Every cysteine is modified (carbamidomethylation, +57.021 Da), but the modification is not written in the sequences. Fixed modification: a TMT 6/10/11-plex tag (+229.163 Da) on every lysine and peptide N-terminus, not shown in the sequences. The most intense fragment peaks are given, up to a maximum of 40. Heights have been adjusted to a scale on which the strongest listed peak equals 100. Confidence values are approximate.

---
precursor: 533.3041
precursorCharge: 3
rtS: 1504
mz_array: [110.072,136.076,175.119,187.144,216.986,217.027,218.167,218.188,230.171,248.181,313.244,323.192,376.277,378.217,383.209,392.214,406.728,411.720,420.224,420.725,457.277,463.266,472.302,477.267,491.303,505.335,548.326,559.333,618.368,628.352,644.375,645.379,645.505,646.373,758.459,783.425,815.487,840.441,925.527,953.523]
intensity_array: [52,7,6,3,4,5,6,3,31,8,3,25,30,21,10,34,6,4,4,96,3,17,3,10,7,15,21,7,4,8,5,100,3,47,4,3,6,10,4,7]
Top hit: EISSHGLPGDK
Conf.: confident
Mods: only the fixed ones
Chemical formula: C64[13C]8H118N16[15N]2O22
Theoretical neutral mass: 1596.8877 Da
Explained intensity: 74%
Backbone bonds with an ion: 8 of 10
Measured neutral mass: 1596.890 Da
Order not shown by the fragments: E1-I2, S4-H5
Ion assignments: 376.277 is y1, 491.303 is y2, 548.326 is y3, 645.379 is y4, 323.192 is y4^2, 758.459 is y5, 815.487 is y6, 472.302 is b2, 559.333 is b3, 783.425 is b5, 392.214 is b5^2, 840.441 is b6, 420.725 is b6^2, 953.523 is b7, 477.267 is b7^2, 628.352 is b4-H2O, 383.209 is b5-H2O^2, 411.720 is b6-H2O^2, 925.527 is a7, 110.072 is imm. H, 230.171 is whole tag

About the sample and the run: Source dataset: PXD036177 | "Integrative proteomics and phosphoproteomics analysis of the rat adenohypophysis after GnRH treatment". The analysed material came from Rattus norvegicus. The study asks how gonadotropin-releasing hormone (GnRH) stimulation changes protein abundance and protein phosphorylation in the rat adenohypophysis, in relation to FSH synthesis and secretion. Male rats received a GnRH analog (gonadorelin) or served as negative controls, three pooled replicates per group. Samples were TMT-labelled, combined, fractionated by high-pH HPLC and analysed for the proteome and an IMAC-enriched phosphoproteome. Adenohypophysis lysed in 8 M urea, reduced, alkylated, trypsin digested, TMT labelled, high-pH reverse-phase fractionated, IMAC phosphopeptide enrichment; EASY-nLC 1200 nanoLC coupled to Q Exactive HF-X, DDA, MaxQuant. Conditions of this sample: material: adenohypophysis; multiplexed conditions: negative control and GnRH (gonadorelin) treated. The digest was prepared with trypsin. Which fragmentation method? HCD.